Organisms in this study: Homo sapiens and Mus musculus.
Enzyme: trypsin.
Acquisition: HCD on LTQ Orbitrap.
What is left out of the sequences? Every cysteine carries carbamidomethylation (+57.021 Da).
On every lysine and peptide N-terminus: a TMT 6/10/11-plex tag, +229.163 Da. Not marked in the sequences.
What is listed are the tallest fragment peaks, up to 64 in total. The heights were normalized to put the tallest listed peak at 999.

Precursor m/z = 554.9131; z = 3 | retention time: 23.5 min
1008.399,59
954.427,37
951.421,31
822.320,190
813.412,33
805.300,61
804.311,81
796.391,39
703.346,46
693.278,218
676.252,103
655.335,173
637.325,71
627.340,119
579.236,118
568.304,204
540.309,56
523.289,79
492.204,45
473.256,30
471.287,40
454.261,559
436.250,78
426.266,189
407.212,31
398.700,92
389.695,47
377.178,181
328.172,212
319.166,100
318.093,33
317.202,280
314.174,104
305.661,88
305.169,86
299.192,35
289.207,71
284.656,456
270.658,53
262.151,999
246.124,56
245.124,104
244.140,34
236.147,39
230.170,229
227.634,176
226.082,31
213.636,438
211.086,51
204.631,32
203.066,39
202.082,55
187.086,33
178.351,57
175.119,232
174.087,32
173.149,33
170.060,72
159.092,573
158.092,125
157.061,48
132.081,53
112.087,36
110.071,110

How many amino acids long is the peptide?
12 amino acid residues.

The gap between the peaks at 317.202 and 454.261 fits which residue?
Gap: 137.059 | Match: histidine (H) | Residue mass: 137.059

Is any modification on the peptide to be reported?
Negative.

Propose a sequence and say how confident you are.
{"SHNSWENSDDSR": 0.99}

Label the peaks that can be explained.
y1 175.119, y2 262.151, y3 377.178, y4 492.204, y5 579.236, y6 693.278, y7 822.320, y8 1008.399, b1 317.202, b2 454.261, b2++ 227.634, b3 568.304, b3++ 284.656, b4 655.335, b4++ 328.172, y1-NH3 158.092, y2-H2O 244.140, y2-NH3 245.124, y6-NH3 676.252, y7-H2O 804.311, y7-NH3 805.300, b2-H2O 436.250, b4-H2O 637.325, b4-H2O++ 319.166, a1 289.207, a2 426.266, a3 540.309, a4 627.340, internal NS-CO 174.087, internal NS 202.082, internal SD 203.066, internal SDD 318.093, imm. H 110.071, imm. R-NH3 112.087, imm. W 159.092, tag ion 230.170

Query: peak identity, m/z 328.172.
m/z 328.172 is assigned as b4++, that is, the first 4 residues (SHNS), charge 2+.

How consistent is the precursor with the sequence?
Calculation gives m/z 554.9150, hence an error of -3.5 ppm.

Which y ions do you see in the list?
y1, y2, y3, y4, y5, y6, y7 and y8.